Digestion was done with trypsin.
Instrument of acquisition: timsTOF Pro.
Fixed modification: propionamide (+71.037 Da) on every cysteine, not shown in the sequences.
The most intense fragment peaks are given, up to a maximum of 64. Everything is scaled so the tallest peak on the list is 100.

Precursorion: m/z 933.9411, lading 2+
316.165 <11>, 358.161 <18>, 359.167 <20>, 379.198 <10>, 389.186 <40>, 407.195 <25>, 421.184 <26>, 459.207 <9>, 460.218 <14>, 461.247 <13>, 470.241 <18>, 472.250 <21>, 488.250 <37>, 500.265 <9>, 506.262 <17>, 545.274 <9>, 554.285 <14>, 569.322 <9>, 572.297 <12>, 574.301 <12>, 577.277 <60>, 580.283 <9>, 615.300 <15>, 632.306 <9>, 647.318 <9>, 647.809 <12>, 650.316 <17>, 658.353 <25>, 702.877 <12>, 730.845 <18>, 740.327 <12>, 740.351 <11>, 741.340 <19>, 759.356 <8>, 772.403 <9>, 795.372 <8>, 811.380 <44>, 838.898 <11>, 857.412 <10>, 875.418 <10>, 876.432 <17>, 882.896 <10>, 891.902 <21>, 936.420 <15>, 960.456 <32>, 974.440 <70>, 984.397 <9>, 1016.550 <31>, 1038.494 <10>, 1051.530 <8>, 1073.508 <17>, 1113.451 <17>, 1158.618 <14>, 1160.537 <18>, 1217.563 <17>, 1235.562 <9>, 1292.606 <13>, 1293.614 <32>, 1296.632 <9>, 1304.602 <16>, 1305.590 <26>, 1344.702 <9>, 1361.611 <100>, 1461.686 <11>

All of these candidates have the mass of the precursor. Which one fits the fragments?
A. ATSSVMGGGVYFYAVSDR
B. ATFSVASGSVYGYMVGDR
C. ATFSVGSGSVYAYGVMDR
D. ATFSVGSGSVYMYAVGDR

Which one? C, ATFSVGSGSVYAYGVMDR. Matched ions (b and y): 1 for A, 6 for B, 14 for C and 11 for D.

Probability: 0.99
Matched peaks: y3 at 421.184, y5 at 577.277, y6 at 740.351, y7 at 811.380, y8 at 974.440, y9 at 1073.508, y10 at 1160.537, y11 at 1217.563, y12 at 1304.602, y13 at 1361.611, y14^2 at 730.845, b4 at 407.195, b5 at 506.262, b7 at 650.316, y16-H2O^2 at 838.898, b4-H2O at 389.186, b5-H2O at 488.250, b6-H2O at 545.274, b7-H2O at 632.306, b10-H2O at 875.418, b11-H2O at 1038.494, a4 at 379.198